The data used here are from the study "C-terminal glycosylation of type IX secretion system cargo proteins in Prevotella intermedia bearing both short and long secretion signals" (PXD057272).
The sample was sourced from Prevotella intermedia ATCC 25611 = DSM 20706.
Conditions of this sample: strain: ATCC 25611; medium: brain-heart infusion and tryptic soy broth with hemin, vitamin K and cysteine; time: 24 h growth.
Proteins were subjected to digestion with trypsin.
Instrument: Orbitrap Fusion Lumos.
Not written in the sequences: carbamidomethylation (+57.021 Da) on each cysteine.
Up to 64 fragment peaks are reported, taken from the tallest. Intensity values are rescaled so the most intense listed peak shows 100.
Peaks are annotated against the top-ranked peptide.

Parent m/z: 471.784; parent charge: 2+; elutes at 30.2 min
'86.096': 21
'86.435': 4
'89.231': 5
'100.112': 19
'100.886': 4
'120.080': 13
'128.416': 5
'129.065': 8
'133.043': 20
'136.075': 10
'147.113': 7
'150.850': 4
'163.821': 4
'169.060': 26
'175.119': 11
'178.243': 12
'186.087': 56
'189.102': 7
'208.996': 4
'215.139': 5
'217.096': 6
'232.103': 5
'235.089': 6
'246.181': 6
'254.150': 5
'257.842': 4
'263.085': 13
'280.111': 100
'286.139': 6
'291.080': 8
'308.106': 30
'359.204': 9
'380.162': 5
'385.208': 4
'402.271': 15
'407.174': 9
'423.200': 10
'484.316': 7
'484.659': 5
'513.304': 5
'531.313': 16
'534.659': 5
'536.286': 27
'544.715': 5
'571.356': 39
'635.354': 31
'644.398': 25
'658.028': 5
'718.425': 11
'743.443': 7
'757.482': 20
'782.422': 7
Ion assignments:
147.113: y1 +K
246.181: y2 +V
402.271: y4 +GV
531.313: y5 +E
644.398: y6 +L
757.482: y7 +I
186.087: b2 +GQ
513.304: y5-18
169.060: b2-17
286.139: int EGV
385.208: int EGVV
86.096: imm. L/I
Potential peptides:
1) GQILEGVVK, probability 0.99
Mods: none; Elemental formula: C42H75N11O13; Explained intensity: 30%; Measured neutral mass: 941.553 Da
Further peaks fit a co-eluting peptide: CFVLM[Oxidation]TR/2 at m/z 471.73, with y1 175.119, b2 308.106, b3 407.174, y3 423.200, y4 536.286, y5 635.354, y6 782.422